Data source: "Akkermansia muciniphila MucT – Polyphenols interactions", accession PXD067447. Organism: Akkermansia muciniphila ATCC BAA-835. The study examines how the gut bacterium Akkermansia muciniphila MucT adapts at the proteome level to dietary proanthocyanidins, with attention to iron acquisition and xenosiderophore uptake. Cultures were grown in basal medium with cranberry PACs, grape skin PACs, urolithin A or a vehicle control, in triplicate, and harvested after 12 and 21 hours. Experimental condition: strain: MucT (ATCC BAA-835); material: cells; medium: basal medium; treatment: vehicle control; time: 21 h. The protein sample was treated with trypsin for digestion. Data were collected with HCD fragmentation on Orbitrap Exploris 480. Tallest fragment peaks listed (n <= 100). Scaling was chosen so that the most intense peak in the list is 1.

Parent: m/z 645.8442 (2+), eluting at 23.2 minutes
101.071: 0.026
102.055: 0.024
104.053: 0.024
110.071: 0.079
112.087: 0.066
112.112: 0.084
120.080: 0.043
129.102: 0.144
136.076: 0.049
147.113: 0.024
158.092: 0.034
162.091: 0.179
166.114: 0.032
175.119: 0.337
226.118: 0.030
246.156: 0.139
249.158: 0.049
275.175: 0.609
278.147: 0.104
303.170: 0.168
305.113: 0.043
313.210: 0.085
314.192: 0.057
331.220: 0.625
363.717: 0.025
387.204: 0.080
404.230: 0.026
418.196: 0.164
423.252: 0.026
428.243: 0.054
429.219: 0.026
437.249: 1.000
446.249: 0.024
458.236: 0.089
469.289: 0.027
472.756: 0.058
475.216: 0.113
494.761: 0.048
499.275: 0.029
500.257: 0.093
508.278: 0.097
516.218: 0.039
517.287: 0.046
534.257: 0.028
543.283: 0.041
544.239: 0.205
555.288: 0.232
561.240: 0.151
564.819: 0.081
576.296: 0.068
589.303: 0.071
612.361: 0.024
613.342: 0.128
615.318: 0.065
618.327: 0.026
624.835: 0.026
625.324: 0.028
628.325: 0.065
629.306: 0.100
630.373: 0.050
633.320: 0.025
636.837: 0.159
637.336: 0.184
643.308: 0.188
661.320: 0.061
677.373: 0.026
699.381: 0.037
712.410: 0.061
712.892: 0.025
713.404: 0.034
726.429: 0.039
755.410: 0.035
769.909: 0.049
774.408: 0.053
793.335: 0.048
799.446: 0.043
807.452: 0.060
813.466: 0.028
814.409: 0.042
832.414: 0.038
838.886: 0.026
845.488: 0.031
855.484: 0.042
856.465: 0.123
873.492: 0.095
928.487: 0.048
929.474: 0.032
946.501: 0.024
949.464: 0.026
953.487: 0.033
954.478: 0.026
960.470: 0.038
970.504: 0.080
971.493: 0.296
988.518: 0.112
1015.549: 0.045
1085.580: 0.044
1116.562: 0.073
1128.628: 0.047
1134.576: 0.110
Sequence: [+26.0157]-LYDGSVIADRR
How sure: 85%
Calculated monoisotopic mass: 1289.6728 Da
Mass error: +0.8 ppm
Bonds covered: 9 of 10
Source protein: Peptidase M42 family protein (Amuc_0867, B2UQG5)
Protein positions: 256-266
Order not shown by the fragments: S5-V6
Assigned peaks:
112.087  R-NH3 immonium
112.112  a(1)
136.076  Y immonium
158.092  y(1)-NH3
175.119  y(1)
275.175  a(2)
303.170  b(2)
313.210  y(2)-H2O
314.192  y(2)-NH3
331.220  y(2)
418.196  b(3)
428.243  y(3)-H2O
429.219  y(3)-NH3
437.249  y(8)++
446.249  y(3)
475.216  b(4)
494.761  y(9)++
499.275  y(4)-H2O
500.257  y(4)-NH3
517.287  y(4)
544.239  b(5)-H2O
576.296  y(10)++
612.361  y(5)-H2O
613.342  y(5)-NH3
630.373  y(5)
633.320  a(6)
636.837  precursor-H2O++
637.336  precursor-NH3++
643.308  b(6)-H2O
661.320  b(6)
712.410  y(6)-NH3
774.408  b(7)
799.446  y(7)-NH3
855.484  y(8)-H2O
856.465  y(8)-NH3
873.492  y(8)
960.470  b(9)
970.504  y(9)-H2O
971.493  y(9)-NH3
988.518  y(9)
1116.562  b(10)